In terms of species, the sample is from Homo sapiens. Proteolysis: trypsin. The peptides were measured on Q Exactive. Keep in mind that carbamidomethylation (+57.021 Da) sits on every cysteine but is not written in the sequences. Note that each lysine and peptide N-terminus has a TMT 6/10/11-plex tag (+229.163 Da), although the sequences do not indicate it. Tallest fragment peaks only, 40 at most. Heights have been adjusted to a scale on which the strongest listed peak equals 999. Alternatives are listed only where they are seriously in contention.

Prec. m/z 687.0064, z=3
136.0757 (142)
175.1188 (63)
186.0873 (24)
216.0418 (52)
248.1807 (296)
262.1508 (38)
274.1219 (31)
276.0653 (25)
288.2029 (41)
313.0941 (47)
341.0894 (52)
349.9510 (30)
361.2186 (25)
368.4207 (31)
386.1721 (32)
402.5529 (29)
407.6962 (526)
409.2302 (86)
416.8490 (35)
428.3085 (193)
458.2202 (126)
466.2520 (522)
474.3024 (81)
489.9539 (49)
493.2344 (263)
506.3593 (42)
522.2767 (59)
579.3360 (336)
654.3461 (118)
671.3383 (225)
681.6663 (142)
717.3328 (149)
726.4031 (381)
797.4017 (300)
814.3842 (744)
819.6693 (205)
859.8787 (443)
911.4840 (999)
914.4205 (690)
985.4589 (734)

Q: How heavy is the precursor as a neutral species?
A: Take the m/z, subtract 1.00728, multiply what remains by 3, and you get 2057.997 Da.

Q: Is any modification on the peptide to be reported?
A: Yes, as follows: phosphorylation on Y3.

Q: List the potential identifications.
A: VVY[+79.9663]ENAYGQFIGPHR, secure, 99%

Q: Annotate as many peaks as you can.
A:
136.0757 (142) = imm Y
175.1188 (63) = y1
186.0873 (24) = internal NA
216.0418 (52) = imm Y(ph)
248.1807 (296) = unassigned
262.1508 (38) = unassigned
274.1219 (31) = unassigned
276.0653 (25) = unassigned
288.2029 (41) = unassigned
313.0941 (47) = unassigned
341.0894 (52) = unassigned
349.9510 (30) = unassigned
361.2186 (25) = unassigned
368.4207 (31) = unassigned
386.1721 (32) = unassigned
402.5529 (29) = unassigned
407.6962 (526) = unassigned
409.2302 (86) = y3
416.8490 (35) = unassigned
428.3085 (193) = b2
458.2202 (126) = unassigned
466.2520 (522) = y4
474.3024 (81) = unassigned
489.9539 (49) = unassigned
493.2344 (263) = unassigned
506.3593 (42) = unassigned
522.2767 (59) = unassigned
579.3360 (336) = y5
654.3461 (118) = prec-H3PO4 3+
671.3383 (225) = b3
681.6663 (142) = unassigned
717.3328 (149) = unassigned
726.4031 (381) = y6
797.4017 (300) = unassigned
814.3842 (744) = unassigned
819.6693 (205) = unassigned
859.8787 (443) = unassigned
911.4840 (999) = y8
914.4205 (690) = b5
985.4589 (734) = b6

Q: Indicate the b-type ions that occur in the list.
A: b2, b3, b5 and b6.